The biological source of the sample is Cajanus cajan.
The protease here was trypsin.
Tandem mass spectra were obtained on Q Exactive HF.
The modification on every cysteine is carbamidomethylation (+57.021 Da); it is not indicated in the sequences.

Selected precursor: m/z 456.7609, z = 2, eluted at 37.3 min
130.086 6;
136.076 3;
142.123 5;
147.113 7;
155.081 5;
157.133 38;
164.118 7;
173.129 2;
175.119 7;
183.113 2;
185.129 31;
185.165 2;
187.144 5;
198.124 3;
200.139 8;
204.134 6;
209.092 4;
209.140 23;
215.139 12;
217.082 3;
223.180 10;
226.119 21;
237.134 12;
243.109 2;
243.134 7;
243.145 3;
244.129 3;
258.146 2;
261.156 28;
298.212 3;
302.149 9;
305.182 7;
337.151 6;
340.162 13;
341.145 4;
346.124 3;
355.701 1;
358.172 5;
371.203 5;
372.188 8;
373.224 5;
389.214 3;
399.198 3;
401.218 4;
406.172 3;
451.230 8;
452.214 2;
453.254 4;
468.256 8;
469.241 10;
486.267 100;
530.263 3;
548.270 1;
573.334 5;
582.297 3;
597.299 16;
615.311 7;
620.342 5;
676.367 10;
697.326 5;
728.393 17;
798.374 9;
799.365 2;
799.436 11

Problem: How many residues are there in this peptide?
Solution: Length: 8 residues.

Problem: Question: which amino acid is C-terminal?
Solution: K, that is, lysine.

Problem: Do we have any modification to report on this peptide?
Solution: Nope.

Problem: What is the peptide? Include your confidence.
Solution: LALEPQNK
Estimated probability: 0.99
Other contenders: none in contention

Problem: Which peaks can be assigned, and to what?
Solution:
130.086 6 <y1-NH3>;
136.076 3 <none>;
142.123 5 <none>;
147.113 7 <y1>;
155.081 5 <none>;
157.133 38 <a2>;
164.118 7 <none>;
173.129 2 <none>;
175.119 7 <none>;
183.113 2 <none>;
185.129 31 <b2>;
185.165 2 <none>;
187.144 5 <none>;
198.124 3 <int. PQ-CO>;
200.139 8 <none>;
204.134 6 <none>;
209.092 4 <none>;
209.140 23 <none>;
215.139 12 <int. LE-CO>;
217.082 3 <none>;
223.180 10 <none>;
226.119 21 <int. PQ>;
237.134 12 <none>;
243.109 2 <int. QN>;
243.134 7 <int. LE>;
243.145 3 <y2-H2O>;
244.129 3 <y2-NH3>;
258.146 2 <none>;
261.156 28 <y2>;
298.212 3 <b3>;
302.149 9 <none>;
305.182 7 <none>;
337.151 6 <none>;
340.162 13 <int. PQN>;
341.145 4 <none>;
346.124 3 <none>;
355.701 1 <none>;
358.172 5 <none>;
371.203 5 <y3-H2O>;
372.188 8 <y3-NH3>;
373.224 5 <none>;
389.214 3 <y3>;
399.198 3 <none>;
401.218 4 <none>;
406.172 3 <none>;
451.230 8 <none>;
452.214 2 <none>;
453.254 4 <none>;
468.256 8 <y4-H2O>;
469.241 10 <y4-NH3>;
486.267 100 <y4>;
530.263 3 <none>;
548.270 1 <none>;
573.334 5 <none>;
582.297 3 <none>;
597.299 16 <y5-H2O>;
615.311 7 <y5>;
620.342 5 <none>;
676.367 10 <none>;
697.326 5 <none>;
728.393 17 <y6>;
798.374 9 <none>;
799.365 2 <none>;
799.436 11 <y7>

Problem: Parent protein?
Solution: UTP-monosaccharide-1-phosphate uridylyltransferase (KK1_009212, A0A151TSI3), residues 223 to 230.